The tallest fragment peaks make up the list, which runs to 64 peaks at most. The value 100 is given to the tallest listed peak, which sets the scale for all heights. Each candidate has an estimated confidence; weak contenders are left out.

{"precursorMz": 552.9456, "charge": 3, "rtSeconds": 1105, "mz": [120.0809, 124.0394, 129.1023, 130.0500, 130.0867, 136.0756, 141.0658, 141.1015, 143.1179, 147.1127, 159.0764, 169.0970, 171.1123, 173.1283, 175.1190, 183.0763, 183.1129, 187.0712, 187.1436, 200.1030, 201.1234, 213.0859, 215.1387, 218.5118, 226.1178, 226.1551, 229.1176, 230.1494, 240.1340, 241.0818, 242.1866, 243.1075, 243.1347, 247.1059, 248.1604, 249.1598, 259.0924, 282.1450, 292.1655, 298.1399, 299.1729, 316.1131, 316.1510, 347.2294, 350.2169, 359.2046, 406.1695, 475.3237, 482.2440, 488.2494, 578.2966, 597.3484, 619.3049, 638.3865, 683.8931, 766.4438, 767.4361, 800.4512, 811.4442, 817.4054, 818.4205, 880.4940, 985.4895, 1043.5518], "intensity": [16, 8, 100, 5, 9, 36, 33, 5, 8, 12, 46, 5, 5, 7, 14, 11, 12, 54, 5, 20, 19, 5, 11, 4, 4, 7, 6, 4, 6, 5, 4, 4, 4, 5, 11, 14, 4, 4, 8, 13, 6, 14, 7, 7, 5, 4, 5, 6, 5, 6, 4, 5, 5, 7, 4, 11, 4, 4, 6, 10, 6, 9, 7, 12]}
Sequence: GEEVAQYNGAYKVTK, 0.99
Modifications: none
Formula: C73H113N19O25
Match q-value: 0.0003
Precursor neutral mass: 1655.815 Da
Annotation:
m/z 129.10: y(1)-H2O
m/z 187.07: b(2)
m/z 159.08: a(2)
m/z 136.08: immonium Y
m/z 316.11: b(3)
m/z 1043.55: y(9)
m/z 147.11: y(1)
m/z 248.16: y(2)
m/z 766.44: y(7)
m/z 130.09: y(1)-NH3
m/z 880.49: y(8)
m/z 638.39: y(5)
m/z 347.23: y(3)
m/z 475.32: y(4)
m/z 299.17: VAQ internal
m/z 406.17: QYN internal
m/z 243.11: NGA internal
m/z 230.15: y(2)-H2O

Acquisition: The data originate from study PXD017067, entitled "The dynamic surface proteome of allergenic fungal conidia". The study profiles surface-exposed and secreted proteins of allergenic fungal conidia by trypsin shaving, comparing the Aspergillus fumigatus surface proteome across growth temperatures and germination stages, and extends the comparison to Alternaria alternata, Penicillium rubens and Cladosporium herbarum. Live conidia washed in ammonium bicarbonate, shaved with trypsin for 5 min, filtered and dried; secreted proteins purified by C4 SPE and digested. Nano-RSLC C18 reversed-phase, Q Exactive Plus/HF, positive mode, Top10 DDA with HCD. Sample conditions: organism: Alternaria alternata; material: resting conidia. Cleaved with trypsin.